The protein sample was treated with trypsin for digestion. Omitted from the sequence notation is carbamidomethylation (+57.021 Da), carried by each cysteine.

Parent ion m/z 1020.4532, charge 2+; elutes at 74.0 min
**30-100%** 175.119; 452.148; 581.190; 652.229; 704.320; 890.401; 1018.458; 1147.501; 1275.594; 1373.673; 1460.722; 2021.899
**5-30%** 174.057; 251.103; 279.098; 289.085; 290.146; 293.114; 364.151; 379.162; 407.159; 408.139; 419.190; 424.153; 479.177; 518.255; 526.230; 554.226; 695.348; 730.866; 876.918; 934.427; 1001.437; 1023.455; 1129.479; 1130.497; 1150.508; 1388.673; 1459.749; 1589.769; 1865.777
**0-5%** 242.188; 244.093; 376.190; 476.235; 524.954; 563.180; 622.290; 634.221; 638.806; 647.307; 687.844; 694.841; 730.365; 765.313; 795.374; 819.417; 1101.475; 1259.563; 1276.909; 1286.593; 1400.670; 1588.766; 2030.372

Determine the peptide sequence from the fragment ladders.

The precursor, m/z 1020.4532 with charge state 2+, has neutral mass 2038.892 Da.

y series, read from the C-terminus, beginning at water plus a proton (19.018):
y1 175.119: +156.101 = R
y2 290.146: +115.027 = D
y3 419.190: +129.044 = E
y4 518.255: +99.065 = V
y? 704.320: +186.065 = possibly W, or A + D, or E + G
y? 890.401: +186.081 = W
y? 1018.458: +128.057 = Q
y? 1147.501: +129.043 = E
y? 1275.594: +128.093 = K
y? 1388.673: +113.079 = L/I
y? 1588.766: +200.093 = possibly A + E
Mass difference, last y ion to MH+: 451.13 = a stretch that the mass alone does not identify

The b-ion series, read from the N-terminus, with a start of 1.007 (one proton):
b1 174.057: +173.050 = M with the terminal +42.01
b2 289.085: +115.028 = D
b3 452.148: +163.063 = Y
b4 581.190: +129.042 = E
b5 652.229: +71.039 = A
b6 765.313: +113.084 = L/I
b? 1150.508: +385.195 = a stretch that the mass alone does not identify
b? 1865.777: +715.269 = a stretch that the mass alone does not identify
From the final b ion to the whole peptide (MH+ minus water): 156.11 = R

That gives [+42.0106]-MDYEALKEQW<gap 186.065>VEDR; these steps do not settle the rest. L stands for leucine or isoleucine, which have the same mass.

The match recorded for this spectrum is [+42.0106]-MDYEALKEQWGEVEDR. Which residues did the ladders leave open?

186.065 Da is GE, whose residues add up to 186.064.
The peptide's calculated mass is 2038.894 Da.

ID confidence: secure
Ion assignments: 174.057 b1 | 175.119 y1 | 242.188 internal LK | 251.103 internal DY-28 | 279.098 internal DY | 289.085 b2 | 290.146 y2 | 293.114 internal YE | 364.151 internal YEA | 408.139 internal DYE | 419.190 y3 | 424.153 a3 | 452.148 b3 | 479.177 internal DYEA | 518.255 y4 | 563.180 b4-18 | 581.190 b4 | 634.221 b5-18 | 652.229 b5 | 694.841 y11^2 | 704.320 y6 | 730.365 y12^2 | 765.313 b6 | 890.401 y7 | 1001.437 y8-17 | 1018.458 y8 | 1129.479 y9-18 | 1147.501 y9 | 1150.508 b9 | 1275.594 y10 | 1388.673 y11 | 1588.766 y13 | 1865.777 b15